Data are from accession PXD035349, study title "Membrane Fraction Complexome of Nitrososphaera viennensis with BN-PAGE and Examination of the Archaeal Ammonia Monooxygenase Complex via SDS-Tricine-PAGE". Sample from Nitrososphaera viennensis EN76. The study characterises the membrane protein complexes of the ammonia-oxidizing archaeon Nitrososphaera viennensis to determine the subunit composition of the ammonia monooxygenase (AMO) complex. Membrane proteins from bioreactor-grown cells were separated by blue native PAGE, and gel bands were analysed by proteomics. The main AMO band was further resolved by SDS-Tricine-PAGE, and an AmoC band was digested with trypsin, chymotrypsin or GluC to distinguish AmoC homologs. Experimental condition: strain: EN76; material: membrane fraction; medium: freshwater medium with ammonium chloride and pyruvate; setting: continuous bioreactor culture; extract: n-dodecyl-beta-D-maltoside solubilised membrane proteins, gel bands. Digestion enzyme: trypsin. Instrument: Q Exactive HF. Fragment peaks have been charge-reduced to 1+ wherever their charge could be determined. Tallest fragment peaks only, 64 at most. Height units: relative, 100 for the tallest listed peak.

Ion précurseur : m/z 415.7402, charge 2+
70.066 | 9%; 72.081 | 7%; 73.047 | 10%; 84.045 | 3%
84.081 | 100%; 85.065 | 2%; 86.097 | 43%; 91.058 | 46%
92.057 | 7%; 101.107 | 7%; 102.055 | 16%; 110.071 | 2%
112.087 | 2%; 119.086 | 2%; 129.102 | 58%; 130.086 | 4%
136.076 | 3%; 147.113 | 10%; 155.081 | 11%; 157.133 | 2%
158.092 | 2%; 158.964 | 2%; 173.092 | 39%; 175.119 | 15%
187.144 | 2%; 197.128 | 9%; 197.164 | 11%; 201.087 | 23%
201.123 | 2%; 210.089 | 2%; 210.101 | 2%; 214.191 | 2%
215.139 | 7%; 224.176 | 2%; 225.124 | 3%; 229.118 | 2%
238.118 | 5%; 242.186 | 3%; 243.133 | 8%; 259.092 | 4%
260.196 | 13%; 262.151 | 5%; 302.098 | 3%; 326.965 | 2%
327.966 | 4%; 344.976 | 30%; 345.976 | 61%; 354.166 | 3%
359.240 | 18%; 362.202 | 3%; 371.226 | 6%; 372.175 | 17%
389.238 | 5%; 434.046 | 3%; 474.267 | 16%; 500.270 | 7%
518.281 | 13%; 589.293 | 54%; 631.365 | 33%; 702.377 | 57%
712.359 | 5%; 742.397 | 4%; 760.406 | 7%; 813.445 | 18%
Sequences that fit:
* KLDDALR - high, 99%
Chemical formula: C35H63N11O12 | Mass error: +0.1 ppm | Explained intensity: 37% | Source protein: Putative iron/lead transporter (NVIE_013460, A0A060HJ83) | Location: 392-398 | Protein's organism: Nitrososphaera viennensis | Termini: one end was not made by the enzyme
Assigned peaks:
imm. K-17: 84.081
imm. L/I: 86.097
a1: 101.107
imm. R-17: 112.087
y1-17: 158.092
y1: 175.119
a2: 214.191
b2-18: 224.176
b2: 242.186
internal-DDA: 302.098
y3: 359.240
y4: 474.267
y5: 589.293
y6: 702.377